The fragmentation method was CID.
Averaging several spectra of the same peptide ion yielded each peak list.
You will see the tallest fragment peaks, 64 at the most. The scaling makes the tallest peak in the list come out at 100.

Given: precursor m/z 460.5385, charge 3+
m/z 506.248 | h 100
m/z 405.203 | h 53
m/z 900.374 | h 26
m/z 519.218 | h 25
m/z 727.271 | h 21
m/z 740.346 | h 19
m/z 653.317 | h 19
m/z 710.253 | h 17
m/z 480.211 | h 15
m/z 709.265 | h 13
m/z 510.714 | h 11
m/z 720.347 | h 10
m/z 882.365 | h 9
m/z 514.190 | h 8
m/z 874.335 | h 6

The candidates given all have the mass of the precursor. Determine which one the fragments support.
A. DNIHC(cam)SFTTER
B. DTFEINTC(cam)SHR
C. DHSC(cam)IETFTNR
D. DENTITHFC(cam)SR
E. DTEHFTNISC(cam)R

A = DNIHC(cam)SFTTER. Match counts for b and y ions: 9 for A, 1 for B, 0 for C, 0 for D and 0 for E.

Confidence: near certain
Peaks accounted for: 405.203 = y(3) +TER, 506.248 = y(4) +T, 653.317 = y(5) +F, 740.346 = y(6) +S, 900.374 = y(7) +C(cam), 519.218 = y(8)^2 +H, 480.211 = b(4), 727.271 = b(6) +C(cam)S, 874.335 = b(7) +F, 882.365 = y(7)-H2O, 709.265 = b(6)-H2O